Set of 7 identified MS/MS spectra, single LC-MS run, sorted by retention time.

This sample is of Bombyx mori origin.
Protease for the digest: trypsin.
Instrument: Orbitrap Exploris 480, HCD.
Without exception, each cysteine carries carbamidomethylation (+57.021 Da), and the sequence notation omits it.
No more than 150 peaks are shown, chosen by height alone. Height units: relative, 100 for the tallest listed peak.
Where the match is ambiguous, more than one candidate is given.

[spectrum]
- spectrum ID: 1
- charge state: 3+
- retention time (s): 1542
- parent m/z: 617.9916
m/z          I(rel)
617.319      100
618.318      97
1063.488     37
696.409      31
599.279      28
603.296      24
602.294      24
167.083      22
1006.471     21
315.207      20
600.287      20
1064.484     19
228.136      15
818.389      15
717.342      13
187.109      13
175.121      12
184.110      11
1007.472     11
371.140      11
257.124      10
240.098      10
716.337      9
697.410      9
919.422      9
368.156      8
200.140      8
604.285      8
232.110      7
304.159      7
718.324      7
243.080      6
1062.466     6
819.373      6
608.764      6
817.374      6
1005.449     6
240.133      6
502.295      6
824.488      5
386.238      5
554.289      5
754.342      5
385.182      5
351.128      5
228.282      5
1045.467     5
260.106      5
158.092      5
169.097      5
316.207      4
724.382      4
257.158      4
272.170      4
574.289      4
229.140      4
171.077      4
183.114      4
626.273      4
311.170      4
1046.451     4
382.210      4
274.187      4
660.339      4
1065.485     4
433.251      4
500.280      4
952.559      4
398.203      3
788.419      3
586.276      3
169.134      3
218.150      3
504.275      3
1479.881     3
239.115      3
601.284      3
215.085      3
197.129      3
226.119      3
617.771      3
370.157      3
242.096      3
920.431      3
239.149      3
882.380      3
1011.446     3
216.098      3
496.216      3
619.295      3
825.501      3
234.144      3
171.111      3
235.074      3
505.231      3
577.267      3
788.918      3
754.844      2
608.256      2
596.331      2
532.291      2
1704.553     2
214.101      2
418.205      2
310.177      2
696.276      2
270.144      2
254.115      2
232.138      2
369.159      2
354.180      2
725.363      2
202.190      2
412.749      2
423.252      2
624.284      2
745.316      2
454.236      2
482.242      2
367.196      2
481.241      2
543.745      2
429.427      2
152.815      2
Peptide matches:
#1 QMQQQQQQKPVNAPAK 99%
Annotated peaks:
- 218.150: y2
- 315.207: y3
- 386.238: y4
- 500.280: y5
- 696.409: y7
- 824.488: y8
- 412.749: y8²⁺
- 952.559: y9
- 260.106: b2
- 200.140: y2-H2O
- 532.291: y10-NH3²⁺
- 596.331: y11-NH3²⁺
- 724.382: y13-NH3²⁺
- 788.419: y14-NH3²⁺
- 242.096: b2-H2O
- 243.080: b2-NH3
- 370.157: b3-H2O
- 371.140: b3-NH3
- 626.273: b5-H2O
- 754.342: b6-H2O
- 882.380: b7-H2O
- 1011.446: b8-NH3
- 725.363: b12-NH3²⁺
- 232.110: a2
- 240.133: int. APA
- 311.170: int. PVN
- 382.210: int. PVNA
- 385.182: int. QQQ
- 316.207: y3 M+1
- 697.410: y7 M+1
- 788.918: y14-NH3²⁺ M+1

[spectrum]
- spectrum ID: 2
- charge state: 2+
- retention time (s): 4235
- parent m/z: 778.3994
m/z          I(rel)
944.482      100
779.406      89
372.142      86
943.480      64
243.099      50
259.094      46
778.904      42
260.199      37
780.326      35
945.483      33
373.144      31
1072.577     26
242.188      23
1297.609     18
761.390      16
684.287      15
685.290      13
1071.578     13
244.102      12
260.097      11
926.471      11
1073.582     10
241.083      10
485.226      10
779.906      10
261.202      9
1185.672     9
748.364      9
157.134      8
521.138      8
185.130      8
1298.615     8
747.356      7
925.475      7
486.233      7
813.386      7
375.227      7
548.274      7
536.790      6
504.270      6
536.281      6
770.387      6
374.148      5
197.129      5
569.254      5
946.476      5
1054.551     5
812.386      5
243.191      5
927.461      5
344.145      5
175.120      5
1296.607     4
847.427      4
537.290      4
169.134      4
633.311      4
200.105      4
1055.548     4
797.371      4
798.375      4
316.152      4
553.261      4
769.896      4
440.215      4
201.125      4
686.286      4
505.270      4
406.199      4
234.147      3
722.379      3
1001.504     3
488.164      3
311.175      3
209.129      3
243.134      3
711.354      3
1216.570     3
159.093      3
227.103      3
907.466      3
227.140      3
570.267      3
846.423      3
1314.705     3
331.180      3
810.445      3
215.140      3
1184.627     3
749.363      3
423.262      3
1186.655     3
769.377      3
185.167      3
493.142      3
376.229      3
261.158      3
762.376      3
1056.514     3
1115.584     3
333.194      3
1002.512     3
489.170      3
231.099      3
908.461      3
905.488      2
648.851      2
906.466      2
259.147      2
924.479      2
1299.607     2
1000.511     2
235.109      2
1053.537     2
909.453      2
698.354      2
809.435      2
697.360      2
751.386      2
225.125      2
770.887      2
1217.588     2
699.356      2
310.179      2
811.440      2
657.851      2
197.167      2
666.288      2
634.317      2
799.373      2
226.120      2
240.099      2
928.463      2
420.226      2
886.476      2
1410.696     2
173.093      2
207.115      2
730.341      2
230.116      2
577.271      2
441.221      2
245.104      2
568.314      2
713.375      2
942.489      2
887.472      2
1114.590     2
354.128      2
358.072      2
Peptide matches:
#1 [Acetyl]-AEELKPVNEEDLK 99%
Annotated peaks:
- 260.199: y2
- 375.227: y3
- 504.270: y4
- 633.311: y5
- 747.356: y6
- 846.423: y7
- 943.480: y8
- 1071.578: y9
- 243.099: b2
- 372.142: b3
- 485.226: b4
- 809.435: b7
- 1296.607: b11
- 242.188: y2-H2O
- 925.475: y8-H2O
- 1054.551: y9-NH3
- 648.851: y11-NH3²⁺
- 354.128: b3-H2O
- 905.488: b8-H2O
- 906.466: b8-NH3
- 344.145: a3
- 769.896: p-NH3²⁺
- 311.175: int. PVN
- 440.215: int. PVNE
- 488.164: int. NEED
- 684.287: int. PVNEED
- 243.191: y2-H2O M+1
- 244.102: b2 M+1
- 245.104: b2 M+2
- 261.202: y2 M+1
- 373.144: b3 M+1
- 374.148: b3 M+2
- 376.229: y3 M+1
- 441.221: int. PVNE M+1
- 505.270: y4 M+1
- 634.317: y5 M+1
- 685.290: int. PVNEED M+1
- 1055.548: y9-NH3 M+1

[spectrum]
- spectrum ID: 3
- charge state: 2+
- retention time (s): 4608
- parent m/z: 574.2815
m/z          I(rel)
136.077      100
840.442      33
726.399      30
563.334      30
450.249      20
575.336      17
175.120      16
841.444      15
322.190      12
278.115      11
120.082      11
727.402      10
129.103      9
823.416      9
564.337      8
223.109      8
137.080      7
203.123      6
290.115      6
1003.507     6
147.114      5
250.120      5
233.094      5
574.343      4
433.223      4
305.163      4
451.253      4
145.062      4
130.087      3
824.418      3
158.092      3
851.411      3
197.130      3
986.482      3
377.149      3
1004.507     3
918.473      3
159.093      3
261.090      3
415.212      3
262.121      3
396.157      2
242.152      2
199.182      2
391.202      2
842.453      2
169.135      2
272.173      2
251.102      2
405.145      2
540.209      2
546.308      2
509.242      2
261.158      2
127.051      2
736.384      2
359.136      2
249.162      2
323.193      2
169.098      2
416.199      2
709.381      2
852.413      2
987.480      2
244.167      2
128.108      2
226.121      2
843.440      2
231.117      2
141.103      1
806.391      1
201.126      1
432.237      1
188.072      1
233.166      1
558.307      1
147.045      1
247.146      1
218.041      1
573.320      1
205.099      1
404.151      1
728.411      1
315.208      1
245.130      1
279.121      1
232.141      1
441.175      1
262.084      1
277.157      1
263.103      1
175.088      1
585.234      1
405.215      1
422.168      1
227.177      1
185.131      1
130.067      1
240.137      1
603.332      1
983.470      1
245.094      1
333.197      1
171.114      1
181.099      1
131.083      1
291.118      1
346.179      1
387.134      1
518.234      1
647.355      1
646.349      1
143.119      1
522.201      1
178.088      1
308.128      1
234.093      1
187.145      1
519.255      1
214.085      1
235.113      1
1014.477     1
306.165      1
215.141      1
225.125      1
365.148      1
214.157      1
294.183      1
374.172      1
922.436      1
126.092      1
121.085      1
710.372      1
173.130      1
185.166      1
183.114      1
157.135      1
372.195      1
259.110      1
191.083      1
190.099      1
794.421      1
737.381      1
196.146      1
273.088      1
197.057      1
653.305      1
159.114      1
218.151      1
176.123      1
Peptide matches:
#1 GSYNYLQFR 99%
Annotated peaks:
- 175.120: y1
- 322.190: y2
- 450.249: y3
- 563.334: y4
- 726.399: y5
- 840.442: y6
- 1003.507: y7
- 145.062: b2
- 308.128: b3
- 422.168: b4
- 585.234: b5
- 158.092: y1-NH3
- 305.163: y2-NH3
- 432.237: y3-H2O
- 433.223: y3-NH3
- 546.308: y4-NH3
- 823.416: y6-NH3
- 986.482: y7-NH3
- 127.051: b2-H2O
- 290.115: b3-H2O
- 405.145: b4-NH3
- 214.157: int. LQ-CO
- 242.152: int. LQ
- 249.162: int. YL-CO
- 250.120: int. YN-CO
- 277.157: int. YL
- 278.115: int. YN
- 365.148: int. SYN
- 391.202: int. NYL
- 405.215: int. YLQ
- 120.082: imm F
- 136.077: imm Y
- 121.085: imm F M+1
- 137.080: imm Y M+1
- 176.123: y1 M+1
- 279.121: int. YN M+1
- 291.118: b3-H2O M+1
- 306.165: y2-NH3 M+1
- 323.193: y2 M+1
- 451.253: y3 M+1
- 564.337: y4 M+1
- 727.402: y5 M+1
- 728.411: y5 M+2
- 824.418: y6-NH3 M+1
- 841.444: y6 M+1
- 842.453: y6 M+2
- 987.480: y7-NH3 M+1
- 1004.507: y7 M+1

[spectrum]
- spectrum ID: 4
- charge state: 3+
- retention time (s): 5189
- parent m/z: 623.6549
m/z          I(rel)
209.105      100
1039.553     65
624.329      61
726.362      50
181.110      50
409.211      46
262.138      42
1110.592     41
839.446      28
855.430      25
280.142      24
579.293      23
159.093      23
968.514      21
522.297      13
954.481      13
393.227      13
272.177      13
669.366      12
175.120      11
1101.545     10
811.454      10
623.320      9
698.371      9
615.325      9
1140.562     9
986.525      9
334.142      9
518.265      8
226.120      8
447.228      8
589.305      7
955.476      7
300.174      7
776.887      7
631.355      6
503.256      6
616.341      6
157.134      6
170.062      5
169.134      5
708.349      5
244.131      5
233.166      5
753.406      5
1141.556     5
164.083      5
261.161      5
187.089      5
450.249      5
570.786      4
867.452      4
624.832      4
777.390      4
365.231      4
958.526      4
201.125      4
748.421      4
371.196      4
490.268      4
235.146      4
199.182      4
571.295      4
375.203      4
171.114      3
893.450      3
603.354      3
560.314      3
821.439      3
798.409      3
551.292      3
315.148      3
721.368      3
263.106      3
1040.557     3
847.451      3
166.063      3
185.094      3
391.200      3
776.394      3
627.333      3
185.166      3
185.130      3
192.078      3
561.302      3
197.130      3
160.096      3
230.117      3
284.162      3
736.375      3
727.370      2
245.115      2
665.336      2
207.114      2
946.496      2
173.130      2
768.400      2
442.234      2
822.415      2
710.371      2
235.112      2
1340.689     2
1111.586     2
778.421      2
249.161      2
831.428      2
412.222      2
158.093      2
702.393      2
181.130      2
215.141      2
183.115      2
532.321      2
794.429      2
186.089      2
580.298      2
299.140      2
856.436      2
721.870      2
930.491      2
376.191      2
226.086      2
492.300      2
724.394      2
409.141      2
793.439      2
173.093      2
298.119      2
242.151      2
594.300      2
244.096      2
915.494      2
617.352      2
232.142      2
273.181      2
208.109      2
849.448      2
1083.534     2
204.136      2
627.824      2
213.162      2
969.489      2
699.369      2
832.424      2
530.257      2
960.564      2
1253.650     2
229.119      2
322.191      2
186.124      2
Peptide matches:
#1 IWQTSLWSNHIQAER 90%
Annotated peaks:
- 175.120: y1
- 375.203: y3
- 503.256: y4
- 616.341: y5
- 753.406: y6
- 867.452: y7
- 954.481: y8
- 1140.562: y9
- 570.786: y9²⁺
- 1253.650: y10
- 627.333: y10²⁺
- 1340.689: y11
- 721.368: y12²⁺
- 300.174: b2
- 915.494: b7
- 158.093: y1-NH3
- 736.375: y6-NH3
- 849.448: y7-H2O
- 776.394: y13-H2O²⁺
- 776.887: y13-NH3²⁺
- 272.177: a2
- 159.093: imm W
- 160.096: imm W M+1
- 273.181: a2 M+1
- 721.870: y12²⁺ M+1
- 777.390: y13-NH3²⁺ M+1
- 955.476: y8 M+1
- 1141.556: y9 M+1
Apparently also in the isolation window: HAALGEFIFDK/2 at m/z 624.33, with b2 209.105, b3 280.142, b4 393.227, y3 409.211, b5 450.249, y4 522.297, b6 579.293, y5 669.366, b7 726.362, y6 798.409, b8 839.446, y7 855.430, y8 968.514, y9 1039.553, b10 1101.545, y10 1110.592

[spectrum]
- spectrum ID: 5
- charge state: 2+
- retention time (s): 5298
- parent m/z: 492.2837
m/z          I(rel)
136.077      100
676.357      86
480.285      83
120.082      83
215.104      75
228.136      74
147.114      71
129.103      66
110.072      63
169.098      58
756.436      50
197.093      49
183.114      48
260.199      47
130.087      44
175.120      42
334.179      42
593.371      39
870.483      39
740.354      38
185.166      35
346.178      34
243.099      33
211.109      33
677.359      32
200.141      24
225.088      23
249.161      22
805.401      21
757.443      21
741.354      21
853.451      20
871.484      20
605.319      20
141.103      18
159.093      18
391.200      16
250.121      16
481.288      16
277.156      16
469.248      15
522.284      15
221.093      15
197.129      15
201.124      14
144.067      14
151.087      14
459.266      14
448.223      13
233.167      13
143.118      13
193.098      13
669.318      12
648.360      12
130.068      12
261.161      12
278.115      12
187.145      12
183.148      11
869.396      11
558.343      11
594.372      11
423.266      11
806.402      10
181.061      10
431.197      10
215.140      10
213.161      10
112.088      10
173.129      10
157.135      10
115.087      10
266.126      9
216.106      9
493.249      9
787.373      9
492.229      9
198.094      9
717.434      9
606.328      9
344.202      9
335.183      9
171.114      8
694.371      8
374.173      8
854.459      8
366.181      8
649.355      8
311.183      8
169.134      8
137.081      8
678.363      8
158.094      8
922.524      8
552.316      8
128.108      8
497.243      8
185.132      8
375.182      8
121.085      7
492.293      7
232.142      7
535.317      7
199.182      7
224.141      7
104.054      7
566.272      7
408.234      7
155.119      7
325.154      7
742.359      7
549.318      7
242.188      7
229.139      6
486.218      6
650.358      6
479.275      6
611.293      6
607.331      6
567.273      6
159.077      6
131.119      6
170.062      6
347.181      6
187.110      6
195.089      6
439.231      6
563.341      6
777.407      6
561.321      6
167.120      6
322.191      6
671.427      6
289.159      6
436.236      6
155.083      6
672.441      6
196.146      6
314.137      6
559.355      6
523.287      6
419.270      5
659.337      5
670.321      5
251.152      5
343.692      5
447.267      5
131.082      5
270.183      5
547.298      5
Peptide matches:
#1 LNYLGYLK 99%
Annotated peaks:
- 147.114: y1
- 260.199: y2
- 423.266: y3
- 480.285: y4
- 593.371: y5
- 756.436: y6
- 870.483: y7
- 228.136: b2
- 391.200: b3
- 129.103: y1-H2O
- 130.087: y1-NH3
- 242.188: y2-H2O
- 853.451: y7-NH3
- 211.109: b2-NH3
- 374.173: b3-NH3
- 200.141: a2
- 334.179: int. YLG
- 447.267: int. LGYL
- 448.223: int. NYLG
- 497.243: int. YLGY
- 136.077: imm Y
- 137.081: imm Y M+1
- 229.139: b2 M+1
- 335.183: int. YLG M+1
- 481.288: y4 M+1
- 594.372: y5 M+1
- 757.443: y6 M+1
- 854.459: y7-NH3 M+1
- 871.484: y7 M+1

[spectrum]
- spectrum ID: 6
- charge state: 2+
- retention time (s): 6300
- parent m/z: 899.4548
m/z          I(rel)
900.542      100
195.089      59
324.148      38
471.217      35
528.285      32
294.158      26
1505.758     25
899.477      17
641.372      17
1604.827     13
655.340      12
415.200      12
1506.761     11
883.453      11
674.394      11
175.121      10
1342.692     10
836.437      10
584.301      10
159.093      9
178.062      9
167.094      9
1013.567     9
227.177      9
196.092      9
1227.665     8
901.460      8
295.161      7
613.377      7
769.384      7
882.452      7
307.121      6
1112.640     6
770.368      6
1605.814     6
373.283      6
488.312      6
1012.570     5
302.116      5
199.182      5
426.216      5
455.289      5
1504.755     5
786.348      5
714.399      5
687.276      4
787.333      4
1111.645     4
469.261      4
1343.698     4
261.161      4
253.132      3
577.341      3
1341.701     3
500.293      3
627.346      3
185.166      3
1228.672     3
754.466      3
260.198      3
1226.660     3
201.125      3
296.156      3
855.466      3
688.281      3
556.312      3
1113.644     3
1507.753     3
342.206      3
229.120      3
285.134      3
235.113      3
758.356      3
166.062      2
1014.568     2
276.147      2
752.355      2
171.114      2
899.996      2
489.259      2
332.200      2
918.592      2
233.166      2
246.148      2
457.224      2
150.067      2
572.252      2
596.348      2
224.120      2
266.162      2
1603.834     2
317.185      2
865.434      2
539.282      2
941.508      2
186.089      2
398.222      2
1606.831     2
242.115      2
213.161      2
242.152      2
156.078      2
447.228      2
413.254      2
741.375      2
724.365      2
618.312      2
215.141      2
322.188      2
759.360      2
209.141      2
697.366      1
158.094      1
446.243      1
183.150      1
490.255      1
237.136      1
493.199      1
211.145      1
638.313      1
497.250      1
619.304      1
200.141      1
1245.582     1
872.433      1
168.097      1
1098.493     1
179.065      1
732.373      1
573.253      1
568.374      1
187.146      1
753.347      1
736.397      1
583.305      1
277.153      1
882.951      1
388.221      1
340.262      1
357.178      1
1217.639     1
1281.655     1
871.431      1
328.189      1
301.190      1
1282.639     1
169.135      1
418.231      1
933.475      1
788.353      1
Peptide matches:
#1 GHVYDDVLPALEQWR 99%
Annotated peaks:
- 175.121: y1
- 489.259: y3
- 618.312: y4
- 1012.570: y8
- 1111.645: y9
- 556.312: y9²⁺
- 1226.660: y10
- 1341.701: y11
- 1504.755: y12
- 1603.834: y13
- 195.089: b2
- 294.158: b3
- 457.224: b4
- 572.252: b5
- 687.276: b6
- 786.348: b7
- 655.340: b12²⁺
- 158.094: y1-NH3
- 882.452: y7-NH3
- 276.147: b3-H2O
- 167.094: a2
- 266.162: a3
- 758.356: a7
- 328.189: int. DVL
- 493.199: int. VYDD
- 159.093: imm W
- 168.097: a2 M+1
- 196.092: b2 M+1
- 295.161: b3 M+1
- 573.253: b5 M+1
- 688.281: b6 M+1
- 759.360: a7 M+1

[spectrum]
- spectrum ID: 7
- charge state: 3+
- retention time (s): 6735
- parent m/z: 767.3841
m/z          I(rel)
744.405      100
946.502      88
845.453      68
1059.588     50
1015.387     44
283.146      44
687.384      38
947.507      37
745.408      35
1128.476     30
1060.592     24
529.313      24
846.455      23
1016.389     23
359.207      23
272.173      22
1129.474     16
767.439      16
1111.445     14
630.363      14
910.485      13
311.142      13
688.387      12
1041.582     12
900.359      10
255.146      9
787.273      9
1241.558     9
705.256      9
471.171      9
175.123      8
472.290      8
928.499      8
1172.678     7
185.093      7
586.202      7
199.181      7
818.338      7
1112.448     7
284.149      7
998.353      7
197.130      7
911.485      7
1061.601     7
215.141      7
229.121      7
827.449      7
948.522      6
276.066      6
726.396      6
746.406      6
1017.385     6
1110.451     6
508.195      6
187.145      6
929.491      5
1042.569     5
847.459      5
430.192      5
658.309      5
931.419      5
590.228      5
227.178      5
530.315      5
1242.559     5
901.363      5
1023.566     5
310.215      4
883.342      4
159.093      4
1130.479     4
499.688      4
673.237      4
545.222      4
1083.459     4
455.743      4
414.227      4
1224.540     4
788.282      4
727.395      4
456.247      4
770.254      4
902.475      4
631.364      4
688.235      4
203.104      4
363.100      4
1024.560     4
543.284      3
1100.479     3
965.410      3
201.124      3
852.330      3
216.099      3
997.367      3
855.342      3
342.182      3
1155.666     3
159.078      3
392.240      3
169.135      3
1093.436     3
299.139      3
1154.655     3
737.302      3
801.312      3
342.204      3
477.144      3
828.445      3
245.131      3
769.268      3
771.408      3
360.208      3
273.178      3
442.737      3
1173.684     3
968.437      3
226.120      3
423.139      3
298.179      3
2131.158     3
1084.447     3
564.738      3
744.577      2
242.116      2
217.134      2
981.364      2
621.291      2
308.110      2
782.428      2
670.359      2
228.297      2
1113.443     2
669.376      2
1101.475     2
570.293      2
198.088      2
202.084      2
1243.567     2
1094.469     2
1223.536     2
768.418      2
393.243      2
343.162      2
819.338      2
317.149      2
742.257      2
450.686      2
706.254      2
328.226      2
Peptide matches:
#1 YFCDSNLDLILTTGGTGLSPR 99%
Annotated peaks:
- 272.173: y2
- 359.207: y3
- 472.290: y4
- 529.313: y5
- 630.363: y6
- 687.384: y7
- 744.405: y8
- 845.453: y9
- 946.502: y10
- 1059.588: y11
- 1172.678: y12
- 311.142: b2
- 471.171: b3
- 586.202: b4
- 673.237: b5
- 787.273: b6
- 900.359: b7
- 1015.387: b8
- 1128.476: b9
- 1241.558: b10
- 255.146: y2-NH3
- 342.182: y3-NH3
- 669.376: y7-H2O
- 670.359: y7-NH3
- 726.396: y8-H2O
- 827.449: y9-H2O
- 414.227: y9-H2O²⁺
- 928.499: y10-H2O
- 1041.582: y11-H2O
- 1042.569: y11-NH3
- 1154.655: y12-H2O
- 769.268: b6-H2O
- 770.254: b6-NH3
- 883.342: b7-NH3
- 1111.445: b9-NH3
- 1224.540: b10-NH3
- 283.146: a2
- 1100.479: a9
- 159.078: int. TG
- 185.093: int. SP
- 187.145: int. LT-CO
- 197.130: int. LT-H2O
- 198.088: int. TGG-H2O
- 199.181: int. LI-CO
- 201.124: int. LS
- 202.084: int. SN
- 203.104: int. TT
- 215.141: int. LT
- 216.099: int. TGG
- 227.178: int. LI
- 229.121: int. LD
- 276.066: int. CD
- 298.179: int. LSP
- 308.110: int. FC
- 310.215: int. ILT-H2O
- 317.149: int. TTGG
- 328.226: int. ILT
- 342.204: int. LDL
- 343.162: int. NLD
- 363.100: int. CDS
- 423.139: int. FCD
- 456.247: int. NLDL
- 477.144: int. CDSN
- 273.178: y2 M+1
- 284.149: a2 M+1
- 360.208: y3 M+1
- 530.315: y5 M+1
- 631.364: y6 M+1
- 688.387: y7 M+1
- 727.395: y8-H2O M+1
- 745.408: y8 M+1
- 746.406: y8 M+2
- 788.282: b6 M+1
- 846.455: y9 M+1
- 847.459: y9 M+2
- 901.363: b7 M+1
- 947.507: y10 M+1
- 1016.389: b8 M+1
- 1017.385: b8 M+2
- 1060.592: y11 M+1
- 1061.601: y11 M+2
- 1101.475: a9 M+1
- 1112.448: b9-NH3 M+1
- 1113.443: b9-NH3 M+2
- 1129.474: b9 M+1
- 1130.479: b9 M+2
- 1155.666: y12-H2O M+1
- 1173.684: y12 M+1
- 1242.559: b10 M+1
- 1243.567: b10 M+2